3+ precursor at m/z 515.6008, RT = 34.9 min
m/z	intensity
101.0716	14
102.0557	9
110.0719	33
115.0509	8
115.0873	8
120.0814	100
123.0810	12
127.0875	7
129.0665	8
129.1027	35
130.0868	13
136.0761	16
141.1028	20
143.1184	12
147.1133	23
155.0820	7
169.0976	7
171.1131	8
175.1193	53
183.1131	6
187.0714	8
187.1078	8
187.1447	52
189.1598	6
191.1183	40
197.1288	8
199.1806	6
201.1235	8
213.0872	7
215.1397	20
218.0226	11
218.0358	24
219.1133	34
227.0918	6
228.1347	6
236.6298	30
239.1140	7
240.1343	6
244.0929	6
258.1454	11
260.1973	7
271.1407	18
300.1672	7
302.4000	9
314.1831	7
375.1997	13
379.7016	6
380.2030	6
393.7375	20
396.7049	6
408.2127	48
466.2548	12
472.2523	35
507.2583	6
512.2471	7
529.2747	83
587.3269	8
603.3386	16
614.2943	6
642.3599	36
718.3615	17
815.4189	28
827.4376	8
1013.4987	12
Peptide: FAAK(gg)GEGQLGPAER 0.99
Formula: C66H105N21O22
Calculated mass: 1543.7743 Da
Precursor mass error: +4.1 ppm
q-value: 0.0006
Protein: Elongation factor 2 (EEF2, P13639)
Residues: 236-249
Ions assigned: imm. Q 101.0716, imm. E 102.0557, imm. F 120.0814, internal-GP-CO 127.0875, internal-PA-CO 141.1028, internal-LG-CO 143.1184, internal-GP 155.0820, internal-PA 169.0976, internal-LG 171.1131, y1 175.1193, internal-GE 187.0714, a2 191.1183, b2 219.1133, y4++ 236.6298, internal-GEG 244.0929, internal-K(gg)G 300.1672, internal-AK(gg) 314.1831, y3 375.1997, y4 472.2523, y10++ 507.2583, y5-NH3 512.2471, y5 529.2747, y6 642.3599, y8 827.4376, y10 1013.4987

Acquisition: Organism: Homo sapiens. The study develops a data-independent acquisition workflow for antibody-enriched diGly (ubiquitin remnant) peptides and applies it to TNF signaling and the circadian ubiquitinome in human cell lines. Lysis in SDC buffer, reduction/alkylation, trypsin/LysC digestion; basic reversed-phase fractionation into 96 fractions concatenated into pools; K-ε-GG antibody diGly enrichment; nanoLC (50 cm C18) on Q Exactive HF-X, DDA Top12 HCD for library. Recorded for this sample: strain: U2OS; material: cells; treatment: MG132 (proteasome inhibitor); dose: 10 µM; time: 4 h; medium: DMEM with 10% fetal bovine serum; extract: diGly (K-ε-GG) antibody enrichment; fraction: pool P1. Proteolysis was carried out with trypsin. The peptide ions were fragmented by HCD.